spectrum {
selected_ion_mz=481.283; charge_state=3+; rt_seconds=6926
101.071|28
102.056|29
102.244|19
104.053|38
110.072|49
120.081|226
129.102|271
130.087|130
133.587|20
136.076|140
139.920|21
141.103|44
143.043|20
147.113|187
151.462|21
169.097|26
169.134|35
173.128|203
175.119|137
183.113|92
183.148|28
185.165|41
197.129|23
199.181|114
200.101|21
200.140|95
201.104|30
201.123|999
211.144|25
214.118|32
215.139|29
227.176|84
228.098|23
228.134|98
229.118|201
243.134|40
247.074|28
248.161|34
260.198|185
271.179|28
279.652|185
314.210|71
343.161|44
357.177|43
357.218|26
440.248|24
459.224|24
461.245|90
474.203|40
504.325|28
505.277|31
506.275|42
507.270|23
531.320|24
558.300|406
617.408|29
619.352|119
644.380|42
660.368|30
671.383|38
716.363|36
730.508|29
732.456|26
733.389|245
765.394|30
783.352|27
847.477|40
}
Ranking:
* SILLSGTVLPSAQR [0.70]
* SIILSGTVLPSAQR [0.20]
Matched peaks (top candidate):
| m/z | ion |
|---|---|
| 175.119 | y1 |
| 461.245 | y4 |
| 558.300 | y5 |
| 279.652 | y5(2+) |
| 671.383 | y6 |
| 201.123 | b2 |
| 314.210 | b3 |
| 183.113 | b2-H2O |
| 173.128 | a2 |
| 101.071 | Q immonium |

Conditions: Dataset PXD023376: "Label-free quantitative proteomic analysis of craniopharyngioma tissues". In terms of species, the sample is from Homo sapiens. The sample: material: tumor tissue; clinical group: papillary craniopharyngioma. Digest: trypsin. Acquisition details: instrument Q Exactive Plus, fragmentation HCD.